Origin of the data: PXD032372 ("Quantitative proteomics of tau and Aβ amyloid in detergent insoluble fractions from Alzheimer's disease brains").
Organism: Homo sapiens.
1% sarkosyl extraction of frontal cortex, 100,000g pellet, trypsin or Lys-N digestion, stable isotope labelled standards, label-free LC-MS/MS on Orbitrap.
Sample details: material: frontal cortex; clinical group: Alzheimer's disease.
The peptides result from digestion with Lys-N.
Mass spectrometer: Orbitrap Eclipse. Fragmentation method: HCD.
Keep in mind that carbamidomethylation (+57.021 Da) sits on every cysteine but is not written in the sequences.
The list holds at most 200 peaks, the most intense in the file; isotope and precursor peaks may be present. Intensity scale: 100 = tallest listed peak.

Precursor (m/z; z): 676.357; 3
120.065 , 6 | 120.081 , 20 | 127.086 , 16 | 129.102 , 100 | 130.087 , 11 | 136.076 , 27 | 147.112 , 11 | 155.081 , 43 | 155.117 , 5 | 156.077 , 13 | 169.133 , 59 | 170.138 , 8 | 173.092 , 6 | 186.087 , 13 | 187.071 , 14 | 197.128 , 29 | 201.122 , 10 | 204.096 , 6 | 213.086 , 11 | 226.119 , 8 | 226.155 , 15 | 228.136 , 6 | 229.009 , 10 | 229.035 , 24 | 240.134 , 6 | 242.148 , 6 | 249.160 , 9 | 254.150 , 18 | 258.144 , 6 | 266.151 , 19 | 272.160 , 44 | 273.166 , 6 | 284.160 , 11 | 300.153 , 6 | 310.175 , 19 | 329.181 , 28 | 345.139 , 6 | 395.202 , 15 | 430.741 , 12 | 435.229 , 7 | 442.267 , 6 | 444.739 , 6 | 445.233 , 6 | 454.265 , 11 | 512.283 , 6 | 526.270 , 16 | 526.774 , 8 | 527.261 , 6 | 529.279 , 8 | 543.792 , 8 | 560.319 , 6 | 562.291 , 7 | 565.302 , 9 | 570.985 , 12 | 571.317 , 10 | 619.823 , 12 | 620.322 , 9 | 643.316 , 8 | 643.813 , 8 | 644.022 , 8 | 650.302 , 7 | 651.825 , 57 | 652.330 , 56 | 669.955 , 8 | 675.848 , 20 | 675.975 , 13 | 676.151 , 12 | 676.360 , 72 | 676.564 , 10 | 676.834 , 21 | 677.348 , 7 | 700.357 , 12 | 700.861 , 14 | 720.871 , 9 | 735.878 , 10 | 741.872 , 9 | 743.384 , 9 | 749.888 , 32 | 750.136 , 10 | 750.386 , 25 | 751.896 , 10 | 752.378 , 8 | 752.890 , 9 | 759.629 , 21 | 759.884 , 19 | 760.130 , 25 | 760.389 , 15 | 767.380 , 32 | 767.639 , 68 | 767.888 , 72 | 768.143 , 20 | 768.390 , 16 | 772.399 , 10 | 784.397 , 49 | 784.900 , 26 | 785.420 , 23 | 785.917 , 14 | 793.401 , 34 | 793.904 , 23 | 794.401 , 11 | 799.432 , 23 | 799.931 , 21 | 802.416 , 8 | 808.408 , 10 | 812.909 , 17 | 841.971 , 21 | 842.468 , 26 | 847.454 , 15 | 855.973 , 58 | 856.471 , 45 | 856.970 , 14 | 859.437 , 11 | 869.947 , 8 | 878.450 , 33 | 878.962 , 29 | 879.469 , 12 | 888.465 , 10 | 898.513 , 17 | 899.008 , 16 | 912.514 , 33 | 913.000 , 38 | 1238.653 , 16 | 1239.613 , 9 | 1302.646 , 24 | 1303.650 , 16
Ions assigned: int(SIG-H2O) (240.13); y3-H2O (254.15); int(SIG) (258.14); int(PVS-H2O) (266.15); y3 (272.16); y3 13C (273.17); int(PVS) (284.16); int(LDA) (300.15); y4 (329.18); int(QTD) (345.14); y5 (442.27); int(PVSIG) (454.27); b9 2+ (543.79); b5-NH3 (643.32); b11 2+ (651.83); b11 2+ 13C (652.33); p 3+ (676.36); b12 2+ (700.36); b12 2+ 13C (700.86); b13 2+ (749.89); b13 2+ 13C (750.39); b14-H2O 2+ (784.40); b14-H2O 2+ 13C (784.90); b14 2+ (793.40); b14 2+ 13C (793.90); b14 2+ 13C2 (794.40); b7 (859.44); b16-NH3 2+ (869.95); b16 2+ (878.45); b11-CH4SO (1238.65); b11 (1302.65); b11 13C (1303.65)
Hits: {"KRM[Oxidation]LDAQVQTDPVSIGPVG": 0.90}
Elemental formula: C86H147N25O29S
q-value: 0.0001
Protein: Breast carcinoma-amplified sequence 1 (BCAS1, O75363)
Location: 563-581
Neutral mass: 2026.049 Da